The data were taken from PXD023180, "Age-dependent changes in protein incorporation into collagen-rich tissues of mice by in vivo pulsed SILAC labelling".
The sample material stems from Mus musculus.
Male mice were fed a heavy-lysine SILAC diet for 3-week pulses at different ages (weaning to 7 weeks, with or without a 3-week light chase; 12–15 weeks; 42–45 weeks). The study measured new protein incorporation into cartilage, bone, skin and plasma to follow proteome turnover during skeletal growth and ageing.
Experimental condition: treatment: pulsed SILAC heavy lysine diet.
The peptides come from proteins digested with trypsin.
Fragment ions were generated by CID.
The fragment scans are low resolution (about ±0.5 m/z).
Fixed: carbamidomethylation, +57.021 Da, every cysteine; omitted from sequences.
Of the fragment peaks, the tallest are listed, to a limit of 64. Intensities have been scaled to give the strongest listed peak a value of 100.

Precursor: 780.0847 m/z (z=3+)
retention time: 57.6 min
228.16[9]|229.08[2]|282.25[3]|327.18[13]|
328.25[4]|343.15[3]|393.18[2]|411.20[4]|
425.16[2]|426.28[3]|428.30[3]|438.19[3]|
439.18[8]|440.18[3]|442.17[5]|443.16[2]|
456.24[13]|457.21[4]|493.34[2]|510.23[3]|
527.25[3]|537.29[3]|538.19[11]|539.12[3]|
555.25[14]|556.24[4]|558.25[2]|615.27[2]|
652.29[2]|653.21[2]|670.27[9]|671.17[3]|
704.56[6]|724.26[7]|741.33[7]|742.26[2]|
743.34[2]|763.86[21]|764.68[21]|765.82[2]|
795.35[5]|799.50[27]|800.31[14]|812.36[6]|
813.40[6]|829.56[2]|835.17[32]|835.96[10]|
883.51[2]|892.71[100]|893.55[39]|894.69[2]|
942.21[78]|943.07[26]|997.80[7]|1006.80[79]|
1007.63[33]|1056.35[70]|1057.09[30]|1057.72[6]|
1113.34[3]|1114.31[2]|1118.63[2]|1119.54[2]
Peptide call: LNVEVDAAPTVDLNRVLNETR, 99%
Precursor error: +1.5 ppm; Share of listed intensity explained: 65%; Cleavages seen: 7 of 20; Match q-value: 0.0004
Peaks accounted for:
ion	m/z
b2	228.16
b3	327.18
b4-H2O	438.19
b4-NH3	439.18
b4-NH3 13C	440.18
b4	456.24
b4 13C	457.21
b5-H2O	537.29
b5-NH3	538.19
b5-NH3 13C	539.12
b5	555.25
b5 13C	556.24
b6-H2O	652.29
b6	670.27
b6 13C	671.17
b7	741.33
b7 13C	742.26
y13^2+	763.86
y14^2+	799.50
b8	812.36
y15^2+	835.17
y16^2+	892.71
y17^2+	942.21
y18^2+	1006.80
y19^2+	1056.35